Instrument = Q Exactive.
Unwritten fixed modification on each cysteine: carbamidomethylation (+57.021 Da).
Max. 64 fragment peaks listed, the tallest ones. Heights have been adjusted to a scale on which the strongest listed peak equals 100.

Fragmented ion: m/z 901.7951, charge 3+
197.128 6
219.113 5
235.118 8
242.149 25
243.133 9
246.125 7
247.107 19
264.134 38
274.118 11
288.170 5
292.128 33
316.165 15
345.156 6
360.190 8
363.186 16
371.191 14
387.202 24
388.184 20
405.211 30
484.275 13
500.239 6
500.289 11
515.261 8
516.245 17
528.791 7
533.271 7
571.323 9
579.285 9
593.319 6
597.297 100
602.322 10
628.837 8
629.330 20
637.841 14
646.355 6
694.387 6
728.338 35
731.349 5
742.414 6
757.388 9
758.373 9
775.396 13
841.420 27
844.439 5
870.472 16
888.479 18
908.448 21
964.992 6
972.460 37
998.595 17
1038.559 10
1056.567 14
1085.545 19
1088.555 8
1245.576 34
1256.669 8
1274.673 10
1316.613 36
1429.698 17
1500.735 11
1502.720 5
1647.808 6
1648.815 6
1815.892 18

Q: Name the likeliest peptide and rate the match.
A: QYIQLELPAFALACLMLMPHSEK
How sure: 99%

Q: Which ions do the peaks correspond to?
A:
AF internal: 219.113
PH internal: 235.118
IQ internal: 242.149
LE internal: 243.133
a2: 264.134
b2-H2O: 274.118
b2: 292.128
PAF internal: 316.165
LAC internal: 345.156
y3: 363.186
QLE internal: 371.191
b3-H2O: 387.202
b3-NH3: 388.184
b3: 405.211
IQLE internal: 484.275
PAFAL internal: 500.289
b4-H2O: 515.261
b4-NH3: 516.245
b4: 533.271
PAFALA internal: 571.323
y5-H2O: 579.285
y5: 597.297
b5-NH3: 629.330
b5: 646.355
y6: 728.338
b6-H2O: 757.388
b6-NH3: 758.373
b6: 775.396
y7: 841.420
b7-H2O: 870.472
b7: 888.479
y16(2+): 908.448
y17(2+): 964.992
y8: 972.460
b9-H2O: 1038.559
b9: 1056.567
y9: 1085.545
y10: 1245.576
b11-H2O: 1256.669
b11: 1274.673
y11: 1316.613
y12: 1429.698
y13: 1500.735
y14: 1647.808
y14 isotope: 1648.815
y16: 1815.892

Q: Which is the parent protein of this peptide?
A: Kinetochore-associated protein 1 (KNTC1, P50748), residues 2065 to 2087.

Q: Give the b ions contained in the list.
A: b2, b3, b4, b5, b6, b7, b9 and b11.